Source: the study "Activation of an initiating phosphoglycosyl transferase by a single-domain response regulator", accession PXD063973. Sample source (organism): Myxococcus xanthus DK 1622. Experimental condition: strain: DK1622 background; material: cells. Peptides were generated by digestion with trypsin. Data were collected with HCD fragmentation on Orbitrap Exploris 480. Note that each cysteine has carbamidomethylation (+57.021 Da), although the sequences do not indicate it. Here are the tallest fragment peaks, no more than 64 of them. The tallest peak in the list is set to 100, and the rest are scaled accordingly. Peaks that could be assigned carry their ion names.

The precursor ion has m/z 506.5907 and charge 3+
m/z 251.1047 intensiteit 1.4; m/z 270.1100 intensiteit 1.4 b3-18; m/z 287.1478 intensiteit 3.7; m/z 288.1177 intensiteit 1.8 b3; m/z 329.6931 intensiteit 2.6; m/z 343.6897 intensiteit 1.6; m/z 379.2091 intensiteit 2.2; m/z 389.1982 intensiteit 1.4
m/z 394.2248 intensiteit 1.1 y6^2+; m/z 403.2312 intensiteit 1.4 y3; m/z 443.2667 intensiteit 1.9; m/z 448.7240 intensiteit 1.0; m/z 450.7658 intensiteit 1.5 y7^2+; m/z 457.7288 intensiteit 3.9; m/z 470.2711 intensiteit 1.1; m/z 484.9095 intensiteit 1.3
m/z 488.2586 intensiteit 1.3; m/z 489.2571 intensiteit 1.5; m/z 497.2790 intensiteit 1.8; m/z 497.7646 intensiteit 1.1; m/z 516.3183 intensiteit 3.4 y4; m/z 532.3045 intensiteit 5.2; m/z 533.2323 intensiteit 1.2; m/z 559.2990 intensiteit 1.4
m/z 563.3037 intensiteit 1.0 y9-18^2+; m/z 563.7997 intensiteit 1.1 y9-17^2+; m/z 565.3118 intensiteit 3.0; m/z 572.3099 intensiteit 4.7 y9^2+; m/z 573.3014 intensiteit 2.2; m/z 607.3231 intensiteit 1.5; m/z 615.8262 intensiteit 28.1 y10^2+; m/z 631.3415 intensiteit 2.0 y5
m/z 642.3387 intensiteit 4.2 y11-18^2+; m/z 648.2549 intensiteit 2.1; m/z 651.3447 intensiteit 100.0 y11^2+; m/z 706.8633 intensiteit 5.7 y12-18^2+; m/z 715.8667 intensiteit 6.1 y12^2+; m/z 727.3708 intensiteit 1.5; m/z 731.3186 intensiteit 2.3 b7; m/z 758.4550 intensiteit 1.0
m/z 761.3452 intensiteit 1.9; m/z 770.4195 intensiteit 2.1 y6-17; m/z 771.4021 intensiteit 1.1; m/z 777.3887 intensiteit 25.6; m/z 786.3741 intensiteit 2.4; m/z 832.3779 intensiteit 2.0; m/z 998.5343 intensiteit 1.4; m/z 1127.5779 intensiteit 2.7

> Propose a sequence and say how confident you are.
SEASENIRDIVER, probability 99%
Looks chimeric with: HGAHLGIALDGDADR, charge 3, m/z 506.58; its peaks: 533.2323: y5, 648.2549: y6, 761.3452: y7, 832.3779: y8